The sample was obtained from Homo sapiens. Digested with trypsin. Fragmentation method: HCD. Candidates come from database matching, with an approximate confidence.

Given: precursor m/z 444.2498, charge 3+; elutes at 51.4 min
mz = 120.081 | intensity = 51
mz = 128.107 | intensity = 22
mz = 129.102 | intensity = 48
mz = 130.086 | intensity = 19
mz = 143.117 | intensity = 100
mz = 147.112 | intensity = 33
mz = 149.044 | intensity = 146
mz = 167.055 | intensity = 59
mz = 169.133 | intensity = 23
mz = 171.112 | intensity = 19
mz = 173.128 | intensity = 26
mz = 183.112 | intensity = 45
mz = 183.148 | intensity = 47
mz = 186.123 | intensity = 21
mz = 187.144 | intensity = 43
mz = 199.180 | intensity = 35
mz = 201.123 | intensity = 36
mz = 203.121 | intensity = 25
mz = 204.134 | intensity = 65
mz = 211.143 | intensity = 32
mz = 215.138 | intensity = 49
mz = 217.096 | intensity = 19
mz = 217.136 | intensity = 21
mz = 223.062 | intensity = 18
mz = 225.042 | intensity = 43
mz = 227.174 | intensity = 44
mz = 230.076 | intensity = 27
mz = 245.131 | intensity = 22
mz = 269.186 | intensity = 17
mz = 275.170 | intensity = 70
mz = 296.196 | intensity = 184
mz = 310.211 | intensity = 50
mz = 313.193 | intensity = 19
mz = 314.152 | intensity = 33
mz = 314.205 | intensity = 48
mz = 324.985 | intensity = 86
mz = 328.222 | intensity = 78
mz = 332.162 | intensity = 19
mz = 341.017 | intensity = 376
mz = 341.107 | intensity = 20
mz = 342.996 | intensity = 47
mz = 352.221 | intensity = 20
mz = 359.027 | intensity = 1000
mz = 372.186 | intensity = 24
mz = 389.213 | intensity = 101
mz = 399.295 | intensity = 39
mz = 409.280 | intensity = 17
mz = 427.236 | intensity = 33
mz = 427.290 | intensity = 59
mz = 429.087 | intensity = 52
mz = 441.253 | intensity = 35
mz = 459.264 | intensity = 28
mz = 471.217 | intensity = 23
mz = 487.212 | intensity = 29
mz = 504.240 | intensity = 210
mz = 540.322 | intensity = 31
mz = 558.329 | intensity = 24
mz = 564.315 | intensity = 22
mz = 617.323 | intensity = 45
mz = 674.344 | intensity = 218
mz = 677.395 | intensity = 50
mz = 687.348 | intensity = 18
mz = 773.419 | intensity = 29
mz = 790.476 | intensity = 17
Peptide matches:
1. VTLLMVGLDNAGK [confident]
Modified residues: none | Theoretical neutral mass: 1329.7326 Da | Error: -3.8 ppm | Cleavages seen: 11 of 12 | Protein match: ADP-ribosylation factor-like protein 13B (ARL13B, Q3SXY8) | Residues: 22-34 | Measured neutral mass: 1329.728 Da
Peak assignments: {"y7": 674.34, "y5": 504.24, "b3-H2O": 296.20, "y4": 389.21, "internal TLL": 328.22, "y3": 275.17, "y2": 204.13, "b4": 427.29, "internal TLL-H2O": 310.21, "b3": 314.21, "y1-H2O": 129.10, "b2-H2O": 183.11, "y6": 617.32, "a4": 399.30, "b2": 201.12, "y1": 147.11, "b5-H2O": 540.32, "y8": 773.42, "y5-NH3": 487.21, "internal TLLM": 459.26, "a2": 173.13, "b5": 558.33, "y4-NH3": 372.19, "y2-H2O": 186.12, "y1-NH3": 130.09, "b4-H2O": 409.28}